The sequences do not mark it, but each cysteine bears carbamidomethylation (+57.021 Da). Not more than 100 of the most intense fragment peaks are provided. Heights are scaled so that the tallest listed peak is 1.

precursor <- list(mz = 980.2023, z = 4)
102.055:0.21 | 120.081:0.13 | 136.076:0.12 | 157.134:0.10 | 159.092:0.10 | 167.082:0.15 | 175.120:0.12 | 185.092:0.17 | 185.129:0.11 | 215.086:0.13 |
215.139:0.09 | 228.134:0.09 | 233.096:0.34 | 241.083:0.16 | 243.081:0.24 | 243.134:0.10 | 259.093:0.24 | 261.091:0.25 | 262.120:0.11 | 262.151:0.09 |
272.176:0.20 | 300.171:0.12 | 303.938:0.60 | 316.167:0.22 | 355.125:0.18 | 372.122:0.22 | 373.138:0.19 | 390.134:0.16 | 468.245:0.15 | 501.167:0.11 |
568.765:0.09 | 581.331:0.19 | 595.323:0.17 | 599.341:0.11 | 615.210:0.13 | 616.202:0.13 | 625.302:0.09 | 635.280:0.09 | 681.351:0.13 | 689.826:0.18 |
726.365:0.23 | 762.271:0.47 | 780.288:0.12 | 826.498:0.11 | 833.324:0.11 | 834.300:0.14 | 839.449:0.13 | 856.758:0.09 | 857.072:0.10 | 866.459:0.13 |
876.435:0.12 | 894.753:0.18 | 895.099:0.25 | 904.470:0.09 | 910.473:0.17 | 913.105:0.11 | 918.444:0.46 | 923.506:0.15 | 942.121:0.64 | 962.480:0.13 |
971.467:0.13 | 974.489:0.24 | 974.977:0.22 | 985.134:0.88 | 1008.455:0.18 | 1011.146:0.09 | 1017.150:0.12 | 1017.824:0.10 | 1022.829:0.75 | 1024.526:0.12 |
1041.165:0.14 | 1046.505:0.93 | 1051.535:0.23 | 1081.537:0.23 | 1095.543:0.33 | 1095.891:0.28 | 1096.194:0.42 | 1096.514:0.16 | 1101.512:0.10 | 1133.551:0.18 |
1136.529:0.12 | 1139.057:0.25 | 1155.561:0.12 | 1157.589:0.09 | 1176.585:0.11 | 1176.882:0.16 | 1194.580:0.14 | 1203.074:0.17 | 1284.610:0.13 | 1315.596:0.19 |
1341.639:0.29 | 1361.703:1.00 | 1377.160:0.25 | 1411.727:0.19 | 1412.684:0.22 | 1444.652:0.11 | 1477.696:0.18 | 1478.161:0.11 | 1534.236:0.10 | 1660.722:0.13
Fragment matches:
175.120: y1 +R
635.280: y5
1008.455: y8 +NMK
1136.529: y9 +Q
568.765: y9++
625.302: y10++ +I
689.826: y11++ +E
974.489: y16++
1081.537: y18++ +TI
1139.057: y19++ +D
1203.074: y20++ +Q
1284.610: y21++ +Y
856.758: y21+++
1341.639: y22++ +N
894.753: y22+++
1377.160: y23++ +A
918.444: y23+++
1412.684: y24++ +A
942.121: y24+++
985.134: y25+++ +E
1022.829: y26+++ +L
1046.505: y27+++ +A
1095.543: y28+++ +F
1133.551: y29+++ +N
261.091: b2 +EM
390.134: b3 +E
780.288: b6 +ENF
1194.580: y20-NH3++
243.081: b2-H2O
372.122: b3-H2O
501.167: b4-H2O
615.210: b5-H2O
616.202: b5-NH3
762.271: b6-H2O
833.324: b7-H2O
834.300: b7-NH3
102.055: a1
233.096: a2
157.134: AL-CO internal
185.129: AL internal
215.139: TI internal
241.083: EE-H2O internal
243.134: LE internal
259.093: EE internal
262.120: NF internal
355.125: EEN-H2O internal
373.138: EEN internal
120.081: imm. F
136.076: imm. Y
Interpretation: EMEENFALEAANYQDTIGRLQDEIQNMKEEMAR via the M+1 peak, 0.90
Formula: C163H258N46O60S3 | Calculated mass: 3915.7714 Da | Share of listed intensity explained: 56% | Cleavages seen: 21 of 32
Probable co-eluting peptide: WLSEECMNAIMSFVSR/2 at m/z 980.44, with y2 262.151, b2 300.171, y5 595.323, y6 726.365, y7 839.449, y9 1024.526, y10 1155.561, y11 1315.596, y12 1444.652, y14 1660.722

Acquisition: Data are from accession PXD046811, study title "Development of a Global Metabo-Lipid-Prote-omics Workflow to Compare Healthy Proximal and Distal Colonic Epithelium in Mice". The biological source of the sample is Mus musculus. The sample: genotype: wild type; health: healthy. The digestion used trypsin. Which instrument and fragmentation? Q Exactive HF-X and HCD.